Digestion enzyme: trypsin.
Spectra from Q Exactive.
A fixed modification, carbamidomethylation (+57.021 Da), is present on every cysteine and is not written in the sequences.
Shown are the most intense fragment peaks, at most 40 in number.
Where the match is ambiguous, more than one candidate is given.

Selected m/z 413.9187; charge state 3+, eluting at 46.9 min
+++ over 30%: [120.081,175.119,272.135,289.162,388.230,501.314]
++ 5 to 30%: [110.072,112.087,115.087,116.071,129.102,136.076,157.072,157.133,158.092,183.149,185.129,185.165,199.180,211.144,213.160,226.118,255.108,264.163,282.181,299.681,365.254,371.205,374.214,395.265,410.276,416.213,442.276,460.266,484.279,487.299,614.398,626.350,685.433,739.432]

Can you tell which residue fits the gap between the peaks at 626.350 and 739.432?
That is a gap of 113.082, so it matches leucine or isoleucine (L/I) (residue mass 113.084).

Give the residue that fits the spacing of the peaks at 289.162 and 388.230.
The difference is 99.068, which corresponds to valine (V), residue mass 99.068.

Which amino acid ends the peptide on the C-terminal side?
Arginine, i.e. R.

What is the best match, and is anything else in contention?
TDKPLALLVNR
Estimated confidence: 0.99
Not ruled out: none found

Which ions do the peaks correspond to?
112.087 imm(R-NH3), 157.133 internal-LA-CO, 158.092 y1-NH3, 175.119 y1, 183.149 internal-PL-CO, 185.129 internal-LA, 185.165 internal-LV-CO, 211.144 internal-PL, 213.160 internal-LV, 272.135 y2-NH3, 282.181 internal-PLA, 289.162 y2, 371.205 y3-NH3, 388.230 y3, 395.265 internal-PLAL, 410.276 internal-KPLA, 501.314 y4, 614.398 y5, 626.350 b6, 685.433 y6, 739.432 b7

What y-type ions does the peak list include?
y1, y2, y3, y4, y5 and y6.

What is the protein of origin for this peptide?
Carboxyl-terminal-processing protease (Synpcc7942_2330, Q31KQ9), residues 293 to 303; number of other genes with the same peptide: 1.

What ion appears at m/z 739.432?
At m/z 739.432: b7, corresponding to the first 7 residues (TDKPLAL), charge 1+.

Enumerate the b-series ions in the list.
b6 and b7.